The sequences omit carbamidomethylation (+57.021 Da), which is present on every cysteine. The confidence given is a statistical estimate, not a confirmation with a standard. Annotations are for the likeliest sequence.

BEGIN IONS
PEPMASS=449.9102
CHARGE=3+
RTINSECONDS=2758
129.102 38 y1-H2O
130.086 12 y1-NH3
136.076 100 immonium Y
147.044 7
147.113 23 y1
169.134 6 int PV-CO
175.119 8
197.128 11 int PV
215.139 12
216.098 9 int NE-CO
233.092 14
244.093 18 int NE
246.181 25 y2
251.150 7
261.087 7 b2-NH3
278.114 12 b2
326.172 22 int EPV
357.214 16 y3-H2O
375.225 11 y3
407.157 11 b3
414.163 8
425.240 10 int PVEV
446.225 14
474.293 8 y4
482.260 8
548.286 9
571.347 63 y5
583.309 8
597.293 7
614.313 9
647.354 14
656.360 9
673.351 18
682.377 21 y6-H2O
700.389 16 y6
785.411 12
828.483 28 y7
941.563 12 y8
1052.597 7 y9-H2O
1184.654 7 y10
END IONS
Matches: {"YNEIKEPVEVK": 0.99}
Modified residues: none | Chemical formula: C61H98N14O20 | Theoretical neutral mass: 1346.7082 Da | Mass error: +0.4 ppm | Explained intensity: 75% | Bonds covered: 10 of 10 | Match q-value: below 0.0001 | Neutral mass: 1346.709 Da

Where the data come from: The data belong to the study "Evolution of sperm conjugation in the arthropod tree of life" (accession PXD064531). Experimental condition: organism: Cuerna striata; material: spermatostyles (pooled from several males); extract: SDS-PAGE gel slice, in-gel tryptic digest; fraction: gel slice 3. Proteolysis was carried out with trypsin. Which instrument? Orbitrap Fusion Lumos.